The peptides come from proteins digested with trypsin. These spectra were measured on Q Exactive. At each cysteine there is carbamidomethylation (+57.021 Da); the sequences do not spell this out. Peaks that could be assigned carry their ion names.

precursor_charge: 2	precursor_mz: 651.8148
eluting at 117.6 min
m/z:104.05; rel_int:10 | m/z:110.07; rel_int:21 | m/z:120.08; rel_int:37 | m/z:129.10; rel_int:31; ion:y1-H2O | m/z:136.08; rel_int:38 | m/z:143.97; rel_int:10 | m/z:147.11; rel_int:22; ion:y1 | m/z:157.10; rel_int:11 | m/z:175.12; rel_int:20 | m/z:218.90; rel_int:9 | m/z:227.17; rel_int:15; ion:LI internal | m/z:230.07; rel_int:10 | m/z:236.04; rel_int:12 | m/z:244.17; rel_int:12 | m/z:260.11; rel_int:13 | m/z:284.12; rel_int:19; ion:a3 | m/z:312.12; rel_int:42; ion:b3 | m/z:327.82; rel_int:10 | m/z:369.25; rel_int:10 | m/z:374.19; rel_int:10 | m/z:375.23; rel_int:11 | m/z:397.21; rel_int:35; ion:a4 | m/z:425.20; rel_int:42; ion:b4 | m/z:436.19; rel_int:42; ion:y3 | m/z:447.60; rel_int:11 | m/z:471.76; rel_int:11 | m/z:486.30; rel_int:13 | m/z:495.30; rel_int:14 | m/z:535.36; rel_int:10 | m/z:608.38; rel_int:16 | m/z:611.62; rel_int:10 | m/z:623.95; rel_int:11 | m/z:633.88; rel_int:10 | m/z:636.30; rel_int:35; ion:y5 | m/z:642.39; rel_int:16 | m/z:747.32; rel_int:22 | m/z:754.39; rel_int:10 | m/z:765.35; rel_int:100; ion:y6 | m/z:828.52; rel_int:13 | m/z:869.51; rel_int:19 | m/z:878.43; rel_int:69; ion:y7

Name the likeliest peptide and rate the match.
(pyro)-QEALIESLCEK
Assignment confidence: 99%
Also possible: n/a

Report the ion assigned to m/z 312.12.
You are looking at b3 at m/z 312.12, which corresponds to the first 3 residues (QEA), charge 1+.